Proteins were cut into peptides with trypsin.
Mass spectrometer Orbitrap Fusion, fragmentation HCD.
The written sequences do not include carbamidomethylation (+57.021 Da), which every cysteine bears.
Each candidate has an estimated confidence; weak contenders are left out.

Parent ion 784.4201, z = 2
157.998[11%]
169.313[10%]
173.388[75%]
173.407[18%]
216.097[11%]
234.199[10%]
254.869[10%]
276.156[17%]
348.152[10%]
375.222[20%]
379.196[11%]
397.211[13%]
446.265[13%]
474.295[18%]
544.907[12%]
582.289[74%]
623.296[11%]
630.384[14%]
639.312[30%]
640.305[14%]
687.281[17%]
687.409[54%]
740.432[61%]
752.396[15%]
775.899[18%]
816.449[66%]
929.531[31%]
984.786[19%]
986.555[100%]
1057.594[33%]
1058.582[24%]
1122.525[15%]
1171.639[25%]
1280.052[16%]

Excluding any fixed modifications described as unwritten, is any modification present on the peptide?
Yes. What should be reported: cyclisation to pyroglutamate on the N-terminus.

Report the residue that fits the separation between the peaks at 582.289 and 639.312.
Gap 57.023: glycine (G), residue mass 57.021.

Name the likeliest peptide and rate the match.
[Gln->pyro-Glu]-QIATNAGLEGGVVVEK, 99%

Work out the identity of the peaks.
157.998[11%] [?]
169.313[10%] [?]
173.388[75%] [?]
173.407[18%] [?]
216.097[11%] [TN internal]
234.199[10%] [?]
254.869[10%] [?]
276.156[17%] [y(2)]
348.152[10%] [?]
375.222[20%] [y(3)]
379.196[11%] [b(4)-H2O]
397.211[13%] [b(4)]
446.265[13%] [?]
474.295[18%] [y(4)]
544.907[12%] [?]
582.289[74%] [b(6)]
623.296[11%] [?]
630.384[14%] [y(6)]
639.312[30%] [b(7)]
640.305[14%] [?]
687.281[17%] [?]
687.409[54%] [y(7)]
740.432[61%] [?]
752.396[15%] [b(8)]
775.899[18%] [p-NH3++]
816.449[66%] [y(8)]
929.531[31%] [y(9)]
984.786[19%] [?]
986.555[100%] [y(10)]
1057.594[33%] [y(11)]
1058.582[24%] [?]
1122.525[15%] [?]
1171.639[25%] [y(12)]
1280.052[16%] [?]

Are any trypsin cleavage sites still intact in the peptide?
Count: 0.

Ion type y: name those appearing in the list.
y2, y3, y4, y6, y7, y8, y9, y10, y11 and y12.